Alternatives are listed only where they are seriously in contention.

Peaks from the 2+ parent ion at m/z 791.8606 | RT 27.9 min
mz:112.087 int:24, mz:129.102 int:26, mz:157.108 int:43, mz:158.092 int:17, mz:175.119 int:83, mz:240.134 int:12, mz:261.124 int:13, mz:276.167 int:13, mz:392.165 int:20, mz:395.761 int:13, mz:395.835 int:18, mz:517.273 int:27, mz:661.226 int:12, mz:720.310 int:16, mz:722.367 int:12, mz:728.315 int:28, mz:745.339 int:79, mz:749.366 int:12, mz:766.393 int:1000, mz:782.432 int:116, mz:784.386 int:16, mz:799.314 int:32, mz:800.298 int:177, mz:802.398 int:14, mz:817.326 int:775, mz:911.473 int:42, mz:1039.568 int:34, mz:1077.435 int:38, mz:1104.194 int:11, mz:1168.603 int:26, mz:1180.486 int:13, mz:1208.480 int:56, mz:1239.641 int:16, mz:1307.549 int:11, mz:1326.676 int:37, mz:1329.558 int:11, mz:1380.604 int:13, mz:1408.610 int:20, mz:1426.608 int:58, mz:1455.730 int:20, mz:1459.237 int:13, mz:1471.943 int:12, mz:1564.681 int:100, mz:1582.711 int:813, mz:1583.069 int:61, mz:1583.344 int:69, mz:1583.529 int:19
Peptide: RPSSNC[Carbamidomethyl]DPYMVTR
Assignment confidence: 0.99
Not ruled out: -
Mods: carbamidomethylation on C6
Precursor error: +2.4 ppm
Bonds covered: 7 of 12
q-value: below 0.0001
From protein: Glutamine synthetase (G4V9E4)
Residues: 344-356
Species: Schistosoma mansoni
Order not fixed by the main ion series: S3-D7, P8-Y9
Explained peaks: y6 766.393, prec 1582.711, b7 817.326, b7-NH3 800.298, y1 175.119, y12 1426.608, b10 1208.480, y1-H2O 157.108, b9 1077.435, b7-H2O 799.314, Imm-R-NH3 112.087, b12 1408.610, int PYM 392.165, y1-NH3 158.092, int PY 261.124, a10 1180.486, y2 276.167, a12 1380.604, int PSSNC[Carbamidomethyl]D 661.226, y6-NH3 749.366, b11 1307.549, y11 1329.558
Further peaks fit a co-eluting peptide: KESAEKEPAWGPVR (2+), giving y7 782.432, b7 802.398, y8 911.473, y9 1039.568, y11 1239.641, y12 1326.676, y13 1455.730

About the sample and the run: The biological material was derived from Schistosoma mansoni. Experimental condition: material: esophageal fragment; time: adult, 45 days after mouse infection. Digestion protease: trypsin.